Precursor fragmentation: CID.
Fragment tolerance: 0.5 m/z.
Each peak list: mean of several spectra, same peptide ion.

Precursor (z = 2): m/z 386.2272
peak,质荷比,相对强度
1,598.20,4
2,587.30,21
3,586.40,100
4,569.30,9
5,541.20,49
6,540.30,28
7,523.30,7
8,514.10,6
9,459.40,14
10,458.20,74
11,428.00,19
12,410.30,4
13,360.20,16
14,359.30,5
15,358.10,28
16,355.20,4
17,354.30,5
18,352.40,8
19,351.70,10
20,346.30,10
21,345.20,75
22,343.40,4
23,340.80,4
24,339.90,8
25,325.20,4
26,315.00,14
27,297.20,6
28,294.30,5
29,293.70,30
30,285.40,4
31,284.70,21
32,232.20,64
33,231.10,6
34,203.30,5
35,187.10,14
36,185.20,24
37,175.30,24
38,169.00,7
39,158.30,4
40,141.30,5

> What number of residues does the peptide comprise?
Peptide length = 7 residues.

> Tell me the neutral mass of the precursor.
From (m/z − 1.00728) × 2 we get 770.440 Da.

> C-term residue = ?
Arginine (R).

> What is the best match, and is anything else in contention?
1. GQQLIGR [0.99]

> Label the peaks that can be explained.
232.20 [y2] | 345.20 [y3] | 458.20 [y4] | 586.40 [y5] | 293.70 [y5^2] | 540.30 [b5] | 169.00 [b2-NH3] | 297.20 [b3-NH3] | 410.30 [b4-NH3] | 523.30 [b5-NH3] | 569.30 [y5-NH3 or a6] | 459.40 [y4 iso1] | 587.30 [y5 iso1]

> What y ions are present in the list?
y2, y3, y4 and y5.

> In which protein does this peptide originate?
Inner membrane protein YbbJ (ybbJ, P0AAS3), residues 93 to 99.

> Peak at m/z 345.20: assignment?
The identity of the m/z 345.20 peak is y3: the last 3 residues (IGR), charge 1+.